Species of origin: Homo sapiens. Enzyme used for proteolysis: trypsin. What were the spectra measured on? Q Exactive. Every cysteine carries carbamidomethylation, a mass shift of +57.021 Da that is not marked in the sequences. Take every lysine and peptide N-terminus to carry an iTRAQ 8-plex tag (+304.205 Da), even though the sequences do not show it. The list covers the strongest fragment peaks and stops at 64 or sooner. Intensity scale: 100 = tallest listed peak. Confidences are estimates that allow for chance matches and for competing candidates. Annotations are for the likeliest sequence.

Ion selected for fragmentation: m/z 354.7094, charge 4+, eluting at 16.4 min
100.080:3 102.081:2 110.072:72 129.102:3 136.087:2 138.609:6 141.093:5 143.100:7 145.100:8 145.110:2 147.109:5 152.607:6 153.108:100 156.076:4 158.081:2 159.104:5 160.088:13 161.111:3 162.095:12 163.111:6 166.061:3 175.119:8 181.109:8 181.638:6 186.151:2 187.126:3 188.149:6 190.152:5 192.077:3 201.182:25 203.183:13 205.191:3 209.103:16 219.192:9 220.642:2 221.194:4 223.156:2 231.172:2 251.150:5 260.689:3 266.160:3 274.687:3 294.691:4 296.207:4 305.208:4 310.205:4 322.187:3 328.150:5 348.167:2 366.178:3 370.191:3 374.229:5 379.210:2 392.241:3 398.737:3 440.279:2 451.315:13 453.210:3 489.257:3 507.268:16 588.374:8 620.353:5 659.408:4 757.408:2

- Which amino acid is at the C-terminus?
  K, that is, lysine.

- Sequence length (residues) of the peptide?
  Residue count: 7.

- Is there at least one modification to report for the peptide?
  No, nothing to report.

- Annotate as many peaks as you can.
  451.315 → y1 +K
588.374 → y2 +H
294.691 → y2 2+
659.408 → y3 +A
398.737 → y4 2+ +H
266.160 → y4 3+
392.241 → b1 +S
507.268 → b2 +D
620.353 → b3 +L
757.408 → b4 +H
379.210 → b4 2+
489.257 → b2-H2O
322.187 → internal LHA
110.072 → imm(H)
305.208 → whole tag

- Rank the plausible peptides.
  SDLHAHK
Certainty: secure, 99%

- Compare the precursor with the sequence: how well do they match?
  The computed m/z is 354.7108; the error is therefore -4.0 ppm.

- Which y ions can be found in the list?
  y1, y2, y3 and y4.